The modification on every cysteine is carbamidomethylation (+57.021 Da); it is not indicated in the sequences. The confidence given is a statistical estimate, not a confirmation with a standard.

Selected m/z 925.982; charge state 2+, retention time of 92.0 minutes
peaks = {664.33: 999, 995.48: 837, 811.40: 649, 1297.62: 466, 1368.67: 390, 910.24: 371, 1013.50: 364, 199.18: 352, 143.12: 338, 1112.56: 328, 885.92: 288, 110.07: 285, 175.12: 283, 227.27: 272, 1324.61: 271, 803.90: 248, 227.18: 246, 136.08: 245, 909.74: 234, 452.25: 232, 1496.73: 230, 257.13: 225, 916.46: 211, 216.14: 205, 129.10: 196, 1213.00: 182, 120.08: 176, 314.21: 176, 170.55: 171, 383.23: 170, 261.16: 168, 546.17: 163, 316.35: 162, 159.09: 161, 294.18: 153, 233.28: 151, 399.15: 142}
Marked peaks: 294.18 is y2+ +FK | 452.25 is y4+ +SA | 664.33 is y6+ +PD | 811.40 is y7+ +F | 1112.56 is y9+ +VW(ox) | 1297.62 is y11+ +GQ | 1368.67 is y12+ +A | 1496.73 is y13+ +Q | 227.18 is b2+ +II | 129.10 is y1-H2O+ | 995.48 is y8-H2O+ | 803.90 is y14-H2O++ | 199.18 is a2+ | 257.13 is int(QQ) | 120.08 is immonium F | 159.09 is immonium W
Proposed peptide: IIQQAGQVW(ox)FPDSAFK, probability 0.75

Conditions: The sample derives from Homo sapiens. Sample details: material: RNA pull-down eluate; treatment: bait: biotinylated antisense HILPS RNA (control). The digest was prepared with trypsin. MS2 spectra: HCD, acquired on Q Exactive.